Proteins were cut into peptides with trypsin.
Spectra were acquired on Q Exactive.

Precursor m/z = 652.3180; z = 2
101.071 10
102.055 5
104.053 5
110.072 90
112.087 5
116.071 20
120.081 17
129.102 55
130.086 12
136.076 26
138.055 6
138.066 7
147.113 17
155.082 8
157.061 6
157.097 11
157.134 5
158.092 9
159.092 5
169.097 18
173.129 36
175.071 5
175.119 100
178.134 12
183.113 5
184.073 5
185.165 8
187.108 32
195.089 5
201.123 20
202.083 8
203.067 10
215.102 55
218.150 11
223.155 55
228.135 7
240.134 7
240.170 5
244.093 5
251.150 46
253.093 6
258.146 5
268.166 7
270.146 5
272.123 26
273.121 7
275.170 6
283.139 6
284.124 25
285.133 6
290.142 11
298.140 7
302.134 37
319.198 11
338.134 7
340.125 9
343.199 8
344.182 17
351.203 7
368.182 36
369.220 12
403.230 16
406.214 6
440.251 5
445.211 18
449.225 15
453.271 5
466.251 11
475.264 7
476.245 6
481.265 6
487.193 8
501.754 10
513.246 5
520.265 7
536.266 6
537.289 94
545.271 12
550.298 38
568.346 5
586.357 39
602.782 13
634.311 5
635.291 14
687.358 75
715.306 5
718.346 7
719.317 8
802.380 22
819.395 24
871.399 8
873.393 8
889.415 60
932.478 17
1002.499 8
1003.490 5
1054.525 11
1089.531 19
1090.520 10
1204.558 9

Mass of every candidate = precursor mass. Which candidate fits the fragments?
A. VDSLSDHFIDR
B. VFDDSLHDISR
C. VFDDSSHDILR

Final answer: A, VDSLSDHFIDR. Matched ions (b and y): 17 for A, 3 for B and 3 for C.

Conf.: very strong
Peak identities:
110.072,H immonium
112.087,R-17 immonium
120.081,F immonium
158.092,y1-17
173.129,internal SL-28
175.071,internal DS-28
175.119,y1
183.113,internal SL-18
187.108,a2
201.123,internal SL
203.067,internal DS
215.102,b2
253.093,internal DH
273.121,y2-17
284.124,b3-18
285.133,internal HF
290.142,y2
302.134,b3
340.125,internal SDH
344.182,y5(2+)
403.230,y3
445.211,y7(2+)
487.193,internal SDHF
501.754,y8(2+)
513.246,internal DHFI
536.266,y9-18(2+)
545.271,y9(2+)
550.298,y4
602.782,y10(2+)
687.358,y5
802.380,y6
871.399,y7-18
889.415,y7
1002.499,y8
1089.531,y9
1204.558,y10